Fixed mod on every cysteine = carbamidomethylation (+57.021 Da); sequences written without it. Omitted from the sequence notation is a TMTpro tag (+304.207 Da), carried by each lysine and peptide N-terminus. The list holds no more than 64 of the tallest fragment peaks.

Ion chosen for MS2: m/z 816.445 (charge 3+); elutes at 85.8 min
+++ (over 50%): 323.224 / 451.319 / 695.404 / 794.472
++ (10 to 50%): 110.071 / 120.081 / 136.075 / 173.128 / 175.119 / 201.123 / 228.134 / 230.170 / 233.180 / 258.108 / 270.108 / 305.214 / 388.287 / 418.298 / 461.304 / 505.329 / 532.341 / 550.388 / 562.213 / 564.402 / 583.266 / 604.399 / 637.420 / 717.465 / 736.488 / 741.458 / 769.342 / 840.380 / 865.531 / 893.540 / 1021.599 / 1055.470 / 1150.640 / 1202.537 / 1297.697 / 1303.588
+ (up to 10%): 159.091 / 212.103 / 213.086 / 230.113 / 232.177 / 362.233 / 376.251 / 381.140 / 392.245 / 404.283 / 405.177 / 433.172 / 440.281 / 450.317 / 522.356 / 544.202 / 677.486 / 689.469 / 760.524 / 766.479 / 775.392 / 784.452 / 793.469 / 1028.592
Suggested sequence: GVAYVVQEPGDYEVSVK (99%)
Modified residues: only the fixed ones; Share of listed intensity explained: 54%; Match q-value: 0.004; Source protein: Filamin-A (FLNA, P21333); Protein positions: 2294-2310; Taxon: Homo sapiens; Observed mass: 2446.313 Da; Cleavage: one end was not made by the enzyme; Order taken from the database: P9-D11
Fragment assignments: y(1) = 451.319, b(5) = 794.472, b(4) = 695.404, y(3) = 637.420, b(3) = 532.341, cleaved tag = 305.214, b(6) = 893.540, Imm-Y = 136.075, int. PGD = 270.108, y(4) = 736.488, b(8) = 1150.640, y(2) = 550.388, int. PGDYE = 562.213, b(7) = 1021.599, y(9) = 1297.697, b(2) = 461.304, y(5) = 865.531, int. QE = 258.108, int. VQ = 228.134, int. QE-CO = 230.113, int. PGDY = 433.172, a(5) = 766.479, b(1) = 362.233, y(6) = 1028.592

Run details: Sample source (organism): Homo sapiens. Proteins were digested with trypsin. For these measurements the instrument was Orbitrap Exploris 480 and fragmentation was done by HCD.